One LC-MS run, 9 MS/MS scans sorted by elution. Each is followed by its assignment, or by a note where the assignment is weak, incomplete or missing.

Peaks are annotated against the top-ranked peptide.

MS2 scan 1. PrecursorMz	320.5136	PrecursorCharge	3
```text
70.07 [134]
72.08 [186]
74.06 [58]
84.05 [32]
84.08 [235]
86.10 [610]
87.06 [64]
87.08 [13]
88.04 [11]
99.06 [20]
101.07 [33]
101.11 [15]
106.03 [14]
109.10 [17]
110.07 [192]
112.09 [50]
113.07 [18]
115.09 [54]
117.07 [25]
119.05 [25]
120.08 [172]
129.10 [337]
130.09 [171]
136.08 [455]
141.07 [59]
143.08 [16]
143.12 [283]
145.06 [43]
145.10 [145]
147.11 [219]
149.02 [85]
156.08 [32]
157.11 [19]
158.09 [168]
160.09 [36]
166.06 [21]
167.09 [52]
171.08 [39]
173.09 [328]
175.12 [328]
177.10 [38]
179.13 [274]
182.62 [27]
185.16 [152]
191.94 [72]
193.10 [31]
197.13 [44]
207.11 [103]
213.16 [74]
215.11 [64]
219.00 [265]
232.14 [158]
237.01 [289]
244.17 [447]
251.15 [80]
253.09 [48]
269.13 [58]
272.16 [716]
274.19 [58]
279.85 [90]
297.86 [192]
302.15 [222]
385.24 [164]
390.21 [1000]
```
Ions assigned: 175.12 (y1 +R) | 232.14 (y2 +G) | 160.09 (y3^2+ +S) | 390.21 (y4 +A) | 173.09 (b2 +TA) | 272.16 (b3 +V) | 385.24 (b4 +I) | 157.11 (y1-H2O) | 158.09 (y1-NH3) | 215.11 (y2-NH3) | 302.15 (y3-NH3) | 74.06 (a1) | 145.10 (a2) | 244.17 (a3) | 115.09 (int AA-CO) | 117.07 (int SG-CO) | 143.08 (int AA) | 145.06 (int SG) | 185.16 (int VI-CO) | 213.16 (int VI) | 72.08 (Imm-V) | 86.10 (Imm-L/I) | 87.06 (Imm-N) | 112.09 (Imm-R-NH3)
Top candidate: TAVINAASGR
Certainty: 99%
Close rivals: none
Bonds covered: 7 of 9
From protein: Maltose/maltodextrin-binding periplasmic protein (malE, P0AEX9)
Residues: 371-380
Precursor neutral mass: 958.519 Da

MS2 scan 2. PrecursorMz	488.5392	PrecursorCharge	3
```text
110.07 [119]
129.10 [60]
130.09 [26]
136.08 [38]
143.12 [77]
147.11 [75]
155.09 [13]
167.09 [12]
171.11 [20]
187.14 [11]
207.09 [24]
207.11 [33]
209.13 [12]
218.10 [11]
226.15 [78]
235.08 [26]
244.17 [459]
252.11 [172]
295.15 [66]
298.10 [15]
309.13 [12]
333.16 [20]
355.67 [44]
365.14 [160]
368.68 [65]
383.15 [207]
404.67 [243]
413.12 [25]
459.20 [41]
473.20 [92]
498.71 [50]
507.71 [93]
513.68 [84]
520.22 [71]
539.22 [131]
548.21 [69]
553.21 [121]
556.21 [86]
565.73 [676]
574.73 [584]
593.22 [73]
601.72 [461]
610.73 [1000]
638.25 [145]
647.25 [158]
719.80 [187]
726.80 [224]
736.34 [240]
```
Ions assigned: 147.11 (y1 +K) | 244.17 (y2 +P) | 647.25 (y10^2+) | 171.11 (b2 +GL) | 404.67 (b7^2+) | 473.20 (b8^2+ +H) | 553.21 (b9^2+ +C[+57.0215]) | 610.73 (b10^2+ +D) | 129.10 (y1-H2O) | 130.09 (y1-NH3) | 226.15 (y2-H2O) | 638.25 (y10-H2O^2+) | 601.72 (b10-H2O^2+) | 143.12 (a2) | 298.10 (int HC[+57.0215]) | 413.12 (int HC[+57.0215]D) | 110.07 (Imm-H) | 136.08 (Imm-Y)
Top candidate: GLAYLHDHC[+57.0215]DPK + a calcium ion in place of two protons (+37.947 Da) (site open)
Certainty: 90%
Close rivals: none
Precursor neutral mass: 1462.596 Da

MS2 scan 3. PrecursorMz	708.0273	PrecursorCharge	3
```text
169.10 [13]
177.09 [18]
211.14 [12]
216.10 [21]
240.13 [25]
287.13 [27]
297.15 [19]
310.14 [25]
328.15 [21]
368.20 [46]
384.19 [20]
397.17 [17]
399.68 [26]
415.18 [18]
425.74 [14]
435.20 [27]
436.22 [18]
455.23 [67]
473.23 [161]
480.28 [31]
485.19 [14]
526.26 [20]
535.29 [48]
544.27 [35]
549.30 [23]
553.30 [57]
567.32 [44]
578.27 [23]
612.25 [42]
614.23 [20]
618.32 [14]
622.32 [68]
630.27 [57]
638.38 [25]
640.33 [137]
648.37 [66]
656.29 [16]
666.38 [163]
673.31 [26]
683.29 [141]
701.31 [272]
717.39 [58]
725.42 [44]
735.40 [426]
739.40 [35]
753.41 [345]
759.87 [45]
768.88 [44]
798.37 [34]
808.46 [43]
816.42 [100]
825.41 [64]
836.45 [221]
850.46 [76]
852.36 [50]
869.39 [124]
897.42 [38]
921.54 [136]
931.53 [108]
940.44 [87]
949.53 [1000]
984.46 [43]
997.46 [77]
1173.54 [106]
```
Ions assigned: 177.09 (y2 +SA) | 473.23 (y6) | 544.27 (y7 +A) | 1173.54 (y13) | 211.14 (b2 +LP) | 480.28 (b5 +PTA) | 567.32 (b6 +S) | 666.38 (b7 +V) | 753.41 (b8 +S) | 850.46 (b9 +P) | 949.53 (b10 +V) | 216.10 (y3-H2O) | 287.13 (y4-H2O) | 455.23 (y6-H2O) | 526.26 (y7-H2O) | 549.30 (b6-H2O) | 648.37 (b7-H2O) | 735.40 (b8-H2O) | 931.53 (b10-H2O) | 638.38 (a7) | 725.42 (a8) | 921.54 (a10) | 169.10 (int AP) | 240.13 (int APA) | 297.15 (int PAAG) | 310.14 (int PTE-H2O) | 328.15 (int PTE) | 384.19 (int TNAP) | 415.18 (int PTES) | 553.30 (int PPTASV)
Top candidate: LPPTASVSPVPTESTNAPAAGSA
Certainty: 90%
Close rivals: none
Bonds covered: 10 of 22
From protein: Nucleic acid binding protein (LOC102601596, M1CKN2)
Residues: 81-103
Precursor neutral mass: 2121.060 Da

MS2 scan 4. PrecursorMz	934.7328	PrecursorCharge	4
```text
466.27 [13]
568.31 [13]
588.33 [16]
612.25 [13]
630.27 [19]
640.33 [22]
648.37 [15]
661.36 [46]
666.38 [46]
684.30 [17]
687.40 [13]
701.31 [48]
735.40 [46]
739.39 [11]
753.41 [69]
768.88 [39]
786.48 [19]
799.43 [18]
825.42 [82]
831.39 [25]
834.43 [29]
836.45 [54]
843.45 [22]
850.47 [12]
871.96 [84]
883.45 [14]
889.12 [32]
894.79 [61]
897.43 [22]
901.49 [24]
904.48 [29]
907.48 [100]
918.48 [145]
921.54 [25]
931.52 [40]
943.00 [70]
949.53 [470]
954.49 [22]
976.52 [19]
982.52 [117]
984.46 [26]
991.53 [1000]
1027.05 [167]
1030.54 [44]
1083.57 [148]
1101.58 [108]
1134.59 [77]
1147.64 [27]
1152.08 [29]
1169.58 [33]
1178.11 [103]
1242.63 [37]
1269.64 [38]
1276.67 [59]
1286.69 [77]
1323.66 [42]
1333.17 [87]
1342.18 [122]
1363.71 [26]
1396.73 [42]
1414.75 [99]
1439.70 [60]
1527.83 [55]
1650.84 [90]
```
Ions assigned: 735.40 (y7) | 640.33 (y18^3+) | 897.43 (y26^3+) | 666.38 (b7) | 753.41 (b8 +S) | 850.47 (b9 +P) | 949.53 (b10 +V) | 1147.64 (b12 +PT) | 1276.67 (b13 +E) | 1363.71 (b14 +S) | 648.37 (b7-H2O) | 931.52 (b10-H2O) | 921.54 (a10) | 630.27 (int PTESTN)
Top candidate: LPPTASVSPVPTESTNAPAAGSAIQK[+114.0317]AEDVVSSMLAK
Certainty: 20%
Close rivals: LPPTASVSPVPTESTNAPAAGSAIQKAEDVVSSMLAK[+114.0317] (confidence 20%)
Positional isomers that this scan does not fully resolve.
Precursor neutral mass: 3734.902 Da

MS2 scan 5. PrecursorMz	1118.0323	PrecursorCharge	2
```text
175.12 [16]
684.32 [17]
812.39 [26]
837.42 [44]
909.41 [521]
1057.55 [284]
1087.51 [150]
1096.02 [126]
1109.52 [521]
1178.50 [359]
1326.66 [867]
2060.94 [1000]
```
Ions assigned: 175.12 (y1 +R) | 684.32 (y5) | 1057.55 (y8 +IIF) | 1326.66 (y11 +GPD) | 909.41 (b9) | 1178.50 (b12 +GPD) | 2060.94 (b19) | 1109.52 (prec-NH3^2+)
Top candidate: FPQVAATGDGPDIIFWAHDR, carrying a sodium ion in place of a proton (+21.982 Da) at an undetermined site
Certainty: 40%
Close rivals: none
Precursor neutral mass: 2234.050 Da

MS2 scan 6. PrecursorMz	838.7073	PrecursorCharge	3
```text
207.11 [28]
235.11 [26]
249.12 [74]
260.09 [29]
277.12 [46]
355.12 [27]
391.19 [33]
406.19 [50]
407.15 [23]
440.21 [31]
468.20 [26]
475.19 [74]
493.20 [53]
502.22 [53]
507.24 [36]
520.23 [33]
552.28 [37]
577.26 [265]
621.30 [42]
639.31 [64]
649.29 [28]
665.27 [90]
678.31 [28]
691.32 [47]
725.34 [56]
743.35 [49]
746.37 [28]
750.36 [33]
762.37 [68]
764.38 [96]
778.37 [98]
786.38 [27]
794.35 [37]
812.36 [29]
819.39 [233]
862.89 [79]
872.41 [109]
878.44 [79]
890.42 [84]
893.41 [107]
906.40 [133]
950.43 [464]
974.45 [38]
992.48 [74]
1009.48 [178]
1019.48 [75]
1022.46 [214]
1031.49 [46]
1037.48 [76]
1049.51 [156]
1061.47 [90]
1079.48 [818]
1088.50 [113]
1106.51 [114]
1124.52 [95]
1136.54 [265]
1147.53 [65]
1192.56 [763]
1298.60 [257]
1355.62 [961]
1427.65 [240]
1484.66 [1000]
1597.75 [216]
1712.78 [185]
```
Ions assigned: 391.19 (y3 +SER) | 520.23 (y4 +E) | 577.26 (y5 +G) | 819.39 (y6 +K[+114.0317]) | 950.43 (y7 +M) | 1079.48 (y8 +E) | 1192.56 (y9 +L) | 1355.62 (y10 +Y) | 678.31 (y10^2+) | 1484.66 (y11 +E) | 1597.75 (y12 +I) | 1712.78 (y13 +D) | 277.12 (b2 +EF) | 1061.47 (y8-H2O) | 493.20 (b4-H2O) | 249.12 (a2) | 207.11 (int FS-CO) | 235.11 (int FS) | 260.09 (int SGD)
Top candidate: EFFSFSGDIEYLEMK[+114.0317]GESER
Certainty: 90%
Close rivals: none
Bonds covered: 12 of 19
Precursor neutral mass: 2513.100 Da

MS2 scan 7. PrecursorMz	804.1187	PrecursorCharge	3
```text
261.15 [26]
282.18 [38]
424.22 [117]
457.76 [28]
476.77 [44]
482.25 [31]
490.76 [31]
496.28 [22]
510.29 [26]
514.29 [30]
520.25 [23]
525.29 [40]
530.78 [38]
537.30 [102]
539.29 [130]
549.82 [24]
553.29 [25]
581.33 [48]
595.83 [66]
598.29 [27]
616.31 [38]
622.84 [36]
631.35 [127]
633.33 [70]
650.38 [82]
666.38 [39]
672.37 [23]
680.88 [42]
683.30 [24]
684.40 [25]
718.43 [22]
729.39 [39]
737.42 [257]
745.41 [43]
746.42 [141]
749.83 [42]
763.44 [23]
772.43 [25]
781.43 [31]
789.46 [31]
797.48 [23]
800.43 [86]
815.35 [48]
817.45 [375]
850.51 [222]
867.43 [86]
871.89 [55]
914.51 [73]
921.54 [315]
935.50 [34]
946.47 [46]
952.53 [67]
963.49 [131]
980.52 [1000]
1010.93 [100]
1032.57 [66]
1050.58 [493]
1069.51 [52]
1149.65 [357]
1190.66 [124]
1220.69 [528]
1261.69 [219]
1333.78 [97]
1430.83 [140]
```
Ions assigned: 261.15 (y2 +NK) | 424.22 (y3 +Y) | 537.30 (y4 +I) | 650.38 (y5 +L) | 737.42 (y6 +S) | 850.51 (y7 +L) | 921.54 (y8 +A) | 1050.58 (y9 +E) | 1149.65 (y10 +V) | 1220.69 (y11 +A) | 1333.78 (y12 +I) | 1430.83 (y13 +P) | 520.25 (b4) | 633.33 (b5 +L) | 746.42 (b6 +I) | 817.45 (b7 +A) | 980.52 (b8 +Y) | 490.76 (b8^2+) | 539.29 (b9^2+ +P) | 1190.66 (b10 +I) | 595.83 (b10^2+) | 1261.69 (b11 +A) | 631.35 (b11^2+) | 680.88 (b12^2+ +V) | 745.41 (b13^2+ +E) | 1032.57 (y9-H2O) | 616.31 (b5-NH3) | 729.39 (b6-NH3) | 800.43 (b7-NH3) | 963.49 (b8-NH3) | 482.25 (b8-NH3^2+) | 530.78 (b9-NH3^2+) | 622.84 (b11-NH3^2+) | 672.37 (b12-NH3^2+) | 718.43 (a6) | 789.46 (a7) | 952.53 (a8) | 282.18 (int PIA) | 510.29 (int PIAVE) | 581.33 (int PIAVEA)
Top candidate: YNGK[+57.0215]LIAYPIAVEALSLIYNK
Certainty: 65%
Close rivals: [+57.0215]-YNGKLIAYPIAVEALSLIYNK (confidence 5%)
Positional isomers that this scan does not fully resolve.
Precursor neutral mass: 2409.334 Da

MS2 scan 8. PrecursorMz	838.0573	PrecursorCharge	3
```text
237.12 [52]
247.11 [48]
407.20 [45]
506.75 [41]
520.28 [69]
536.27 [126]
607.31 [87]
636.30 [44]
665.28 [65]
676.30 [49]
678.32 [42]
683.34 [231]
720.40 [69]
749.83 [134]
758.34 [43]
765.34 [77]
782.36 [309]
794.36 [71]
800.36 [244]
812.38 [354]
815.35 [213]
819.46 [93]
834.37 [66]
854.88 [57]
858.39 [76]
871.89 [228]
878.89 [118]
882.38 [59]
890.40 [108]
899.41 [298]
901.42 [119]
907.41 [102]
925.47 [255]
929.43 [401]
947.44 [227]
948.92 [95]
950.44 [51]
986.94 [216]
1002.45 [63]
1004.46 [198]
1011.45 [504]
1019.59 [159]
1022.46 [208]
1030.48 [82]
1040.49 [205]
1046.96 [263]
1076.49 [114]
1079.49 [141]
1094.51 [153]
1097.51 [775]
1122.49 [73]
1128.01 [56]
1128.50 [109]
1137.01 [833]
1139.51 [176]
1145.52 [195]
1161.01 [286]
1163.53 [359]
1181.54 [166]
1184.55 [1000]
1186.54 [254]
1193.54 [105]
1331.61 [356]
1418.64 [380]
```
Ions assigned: 407.20 (y3 +EMK) | 520.28 (y4 +L) | 683.34 (y5 +Y) | 812.38 (y6 +E) | 925.47 (y7 +I) | 1040.49 (y8 +D) | 1097.51 (y9 +G) | 1184.55 (y10 +S) | 1331.61 (y11 +F) | 1418.64 (y12 +S) | 947.44 (b7) | 1094.51 (b8 +F) | 1181.54 (b9 +S) | 1079.49 (y9-H2O) | 782.36 (b6-H2O) | 929.43 (b7-H2O) | 1076.49 (b8-H2O) | 1163.53 (b9-H2O)
Top candidate: EQDIK[+57.0215]EFFSFSGDIEYLEMK
Certainty: 50%
Close rivals: EQD[+57.0215]IKEFFSFSGDIEYLEMK (confidence 10%); EQDIKE[+57.0215]FFSFSGDIEYLEMK (confidence 5%)
Positional isomers that this scan does not fully resolve.
Precursor neutral mass: 2511.150 Da

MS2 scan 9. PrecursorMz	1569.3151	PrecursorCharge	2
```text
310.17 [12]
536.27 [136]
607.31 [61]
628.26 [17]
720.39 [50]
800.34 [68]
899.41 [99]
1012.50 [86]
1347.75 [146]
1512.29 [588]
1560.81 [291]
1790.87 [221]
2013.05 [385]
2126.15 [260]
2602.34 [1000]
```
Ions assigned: 310.17 (y2 +YK) | 536.27 (y4 +PE) | 607.31 (y5 +A) | 720.39 (y6 +L) | 1347.75 (y12) | 2013.05 (y19) | 2126.15 (y20 +L) | 628.26 (b6) | 800.34 (b8 +TA) | 899.41 (b9 +V) | 1012.50 (b10 +L) | 1790.87 (b18) | 2602.34 (b26) | 1560.81 (prec-NH3^2+)
Top candidate: DPQSAETAVLLSGATIVDQSISIVLAPEYK + a sodium ion in place of a proton (+21.982 Da) (site open)
Certainty: 40%
Close rivals: none
Precursor neutral mass: 3136.616 Da

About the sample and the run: The biological source of the sample is Solanum tuberosum. Experimental condition: material: recombinant protein (GST-StBPA) in vitro kinase reaction; treatment: MBP-StBAK1 kinase domain. The proteins were cleaved with trypsin. The peptides were measured on Q Exactive.